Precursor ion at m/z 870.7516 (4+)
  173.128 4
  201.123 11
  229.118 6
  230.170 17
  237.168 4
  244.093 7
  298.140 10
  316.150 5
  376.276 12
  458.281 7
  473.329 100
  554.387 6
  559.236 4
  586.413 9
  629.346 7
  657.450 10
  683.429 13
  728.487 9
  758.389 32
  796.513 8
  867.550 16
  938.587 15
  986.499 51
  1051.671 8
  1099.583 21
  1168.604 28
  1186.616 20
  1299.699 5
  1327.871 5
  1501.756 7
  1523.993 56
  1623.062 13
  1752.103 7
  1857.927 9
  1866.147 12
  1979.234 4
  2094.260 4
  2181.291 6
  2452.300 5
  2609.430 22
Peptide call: [TMT6plex]-LDGNELDLSLSDLNEVPVK[TMT6plex]ELAALPK[TMT6plex]
Assignment confidence: 99%
Modifications: a TMT 6/10/11-plex tag on the N-terminus, a TMT 6/10/11-plex tag on K19 and a TMT 6/10/11-plex tag on K26 | Cleavages seen: 19 of 25 | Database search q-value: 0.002 | From protein: Leucine-rich repeat-containing protein 59 (LRRC59, Q96AG4) | Location: 15-40 | Protein's organism: Homo sapiens
Peak assignments:
internal LS-CO: 173.128
internal LS: 201.123
internal LD: 229.118
tag ion: 230.170
y2++: 237.168
internal NE: 244.093
internal DLS-H2O: 298.140
internal DLS: 316.150
y1: 376.276
b2: 458.281
y2: 473.329
internal PVK[TMT6plex]: 554.387
y3: 586.413
b4: 629.346
y4: 657.450
internal PVK[TMT6plex]E: 683.429
y5: 728.487
b5: 758.389
internal PVK[TMT6plex]EL: 796.513
y12-H2O++: 867.550
b7: 986.499
b8: 1099.583
b9-H2O: 1168.604
b9: 1186.616
b10: 1299.699
y8: 1327.871
b12: 1501.756
y10: 1523.993
y11: 1623.062
y12: 1752.103
b15: 1857.927
y13: 1866.147
y14: 1979.234
y15: 2094.260
y16: 2181.291

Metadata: Source organism: Homo sapiens. Sample conditions: material: esophageal biopsy; multiplexed: Barrett's esophagus, paired adjacent normal and non-Barrett's control biopsies. Enzymatic digestion was performed using trypsin. Spectrometer: Q Exactive HF-X. The peak lists were processed by MaxQuant, which moves fragments of known charge to their 1+ m/z.